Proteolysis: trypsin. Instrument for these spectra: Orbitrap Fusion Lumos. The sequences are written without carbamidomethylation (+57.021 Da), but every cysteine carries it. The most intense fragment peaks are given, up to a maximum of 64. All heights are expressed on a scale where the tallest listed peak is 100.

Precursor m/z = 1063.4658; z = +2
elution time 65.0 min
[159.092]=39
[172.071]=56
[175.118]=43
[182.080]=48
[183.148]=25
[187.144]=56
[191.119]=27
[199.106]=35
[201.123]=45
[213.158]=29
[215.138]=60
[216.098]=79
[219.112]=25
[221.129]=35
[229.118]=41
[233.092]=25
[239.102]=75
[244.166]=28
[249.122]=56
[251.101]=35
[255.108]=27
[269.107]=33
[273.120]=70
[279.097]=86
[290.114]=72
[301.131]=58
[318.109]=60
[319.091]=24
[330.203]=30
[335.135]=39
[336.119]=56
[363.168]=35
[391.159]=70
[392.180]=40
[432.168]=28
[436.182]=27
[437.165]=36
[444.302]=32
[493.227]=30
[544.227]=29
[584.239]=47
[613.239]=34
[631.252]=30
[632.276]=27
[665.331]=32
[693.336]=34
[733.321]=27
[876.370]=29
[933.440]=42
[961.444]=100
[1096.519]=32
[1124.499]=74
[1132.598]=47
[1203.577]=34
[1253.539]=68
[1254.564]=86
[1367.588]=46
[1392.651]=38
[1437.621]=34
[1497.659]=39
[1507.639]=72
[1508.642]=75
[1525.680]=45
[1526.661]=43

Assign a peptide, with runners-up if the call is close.
YDLTSIMHYENSAFTNGY [high]

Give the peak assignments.
y1+	182.080
y2+	239.102
a2+	251.101
int. NSA-H2O	255.108
int. NSA	273.120
b2+	279.097
y3-H2O+	335.135
y3-NH3+	336.119
b3+	392.180
int. MHY	432.168
y4-H2O+	436.182
y4-NH3+	437.165
b4+	493.227
y5-NH3+	584.239
b6+	693.336
a8+	933.440
b8+	961.444
b9+	1124.499
b10+	1253.539
b11+	1367.588
b13-H2O+	1507.639
b13-NH3+	1508.642

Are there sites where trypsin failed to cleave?
Missed cleavages: none.

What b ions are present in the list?
b2, b3, b4, b6, b8, b9, b10 and b11.